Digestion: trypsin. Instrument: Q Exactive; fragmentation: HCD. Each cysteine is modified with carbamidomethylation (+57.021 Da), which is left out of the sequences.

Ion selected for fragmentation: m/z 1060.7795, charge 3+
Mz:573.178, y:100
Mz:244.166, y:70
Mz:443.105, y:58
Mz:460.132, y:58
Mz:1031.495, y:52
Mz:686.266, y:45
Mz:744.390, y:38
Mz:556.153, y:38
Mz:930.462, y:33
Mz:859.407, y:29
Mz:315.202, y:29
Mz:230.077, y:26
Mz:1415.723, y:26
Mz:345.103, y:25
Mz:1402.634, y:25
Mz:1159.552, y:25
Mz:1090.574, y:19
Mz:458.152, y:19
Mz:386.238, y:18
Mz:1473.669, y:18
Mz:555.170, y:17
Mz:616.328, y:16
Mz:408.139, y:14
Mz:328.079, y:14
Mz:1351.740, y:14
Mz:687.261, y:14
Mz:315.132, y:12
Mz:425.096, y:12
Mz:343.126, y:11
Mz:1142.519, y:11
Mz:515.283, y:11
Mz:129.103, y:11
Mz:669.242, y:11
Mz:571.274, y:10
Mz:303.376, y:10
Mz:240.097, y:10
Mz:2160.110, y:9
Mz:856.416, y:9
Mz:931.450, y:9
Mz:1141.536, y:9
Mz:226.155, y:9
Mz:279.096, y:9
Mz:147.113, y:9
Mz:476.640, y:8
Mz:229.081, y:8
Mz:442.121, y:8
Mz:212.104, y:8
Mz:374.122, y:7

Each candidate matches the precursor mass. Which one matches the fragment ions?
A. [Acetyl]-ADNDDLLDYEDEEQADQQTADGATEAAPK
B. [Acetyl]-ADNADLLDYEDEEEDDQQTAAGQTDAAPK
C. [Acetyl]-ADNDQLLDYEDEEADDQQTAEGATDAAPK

Select A ([Acetyl]-ADNDDLLDYEDEEQADQQTADGATEAAPK). b and y ions matched to peaks: 18 for A, 6 for B and 12 for C.

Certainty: near certain
Peak labels:
129.103,y1-H2O+
147.113,y1+
226.155,y2-H2O+
229.081,b2+
230.077,DN internal
244.166,y2+
279.096,DY internal
315.132,a3+
315.202,y3+
343.126,b3+
345.103,DND internal
374.122,EDE internal
386.238,y4+
408.139,DYE internal
458.152,b4+
460.132,DNDD internal
515.283,y5+
555.170,b5-H2O+
556.153,b5-NH3+
571.274,y12-H2O++
573.178,b5+
616.328,y6+
669.242,b6-NH3+
686.266,b6+
744.390,y8+
859.407,y9+
930.462,y10+
1031.495,y11+
1141.536,y12-H2O+
1142.519,y12-NH3+
1159.552,y12+
1402.634,y14+
1473.669,y15+